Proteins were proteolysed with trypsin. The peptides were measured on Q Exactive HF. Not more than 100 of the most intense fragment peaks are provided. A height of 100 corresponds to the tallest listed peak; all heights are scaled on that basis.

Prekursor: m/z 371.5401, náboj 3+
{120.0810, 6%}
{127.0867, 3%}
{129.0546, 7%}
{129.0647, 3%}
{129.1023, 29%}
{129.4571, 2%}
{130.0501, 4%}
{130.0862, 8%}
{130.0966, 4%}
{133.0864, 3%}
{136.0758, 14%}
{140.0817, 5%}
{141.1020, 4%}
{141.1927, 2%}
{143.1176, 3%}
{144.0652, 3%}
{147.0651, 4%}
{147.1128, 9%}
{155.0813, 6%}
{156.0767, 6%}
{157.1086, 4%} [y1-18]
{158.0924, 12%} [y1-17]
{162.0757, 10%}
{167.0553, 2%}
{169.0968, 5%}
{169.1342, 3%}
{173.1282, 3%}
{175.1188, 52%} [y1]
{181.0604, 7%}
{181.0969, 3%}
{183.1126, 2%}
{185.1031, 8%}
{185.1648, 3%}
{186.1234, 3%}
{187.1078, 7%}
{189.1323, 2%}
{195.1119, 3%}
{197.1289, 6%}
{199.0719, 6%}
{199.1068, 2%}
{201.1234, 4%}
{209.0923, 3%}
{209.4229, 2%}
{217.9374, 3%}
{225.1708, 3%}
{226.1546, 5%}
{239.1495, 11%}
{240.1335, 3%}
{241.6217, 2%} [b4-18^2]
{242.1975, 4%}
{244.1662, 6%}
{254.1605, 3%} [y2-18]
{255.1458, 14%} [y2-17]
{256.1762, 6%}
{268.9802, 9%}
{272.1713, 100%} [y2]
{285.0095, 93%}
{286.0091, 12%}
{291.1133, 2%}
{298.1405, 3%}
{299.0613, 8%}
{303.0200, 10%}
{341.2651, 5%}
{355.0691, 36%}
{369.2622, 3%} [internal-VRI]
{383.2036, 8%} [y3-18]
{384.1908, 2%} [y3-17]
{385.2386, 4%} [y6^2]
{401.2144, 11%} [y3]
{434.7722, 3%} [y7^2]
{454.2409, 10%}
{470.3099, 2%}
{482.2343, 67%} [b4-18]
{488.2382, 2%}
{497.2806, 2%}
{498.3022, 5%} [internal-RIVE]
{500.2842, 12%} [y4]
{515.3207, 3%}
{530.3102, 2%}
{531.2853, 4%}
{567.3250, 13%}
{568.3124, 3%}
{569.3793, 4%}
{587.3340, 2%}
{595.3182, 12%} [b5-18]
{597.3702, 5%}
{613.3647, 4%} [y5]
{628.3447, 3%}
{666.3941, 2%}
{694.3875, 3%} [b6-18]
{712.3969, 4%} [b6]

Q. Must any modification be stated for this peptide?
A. No, nothing to report.

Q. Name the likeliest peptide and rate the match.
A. EDVRIVEPR
Certainty: very high
Other contenders: n/a

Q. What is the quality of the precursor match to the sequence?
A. With a calculated m/z of 371.5401, the error comes to -0.1 ppm.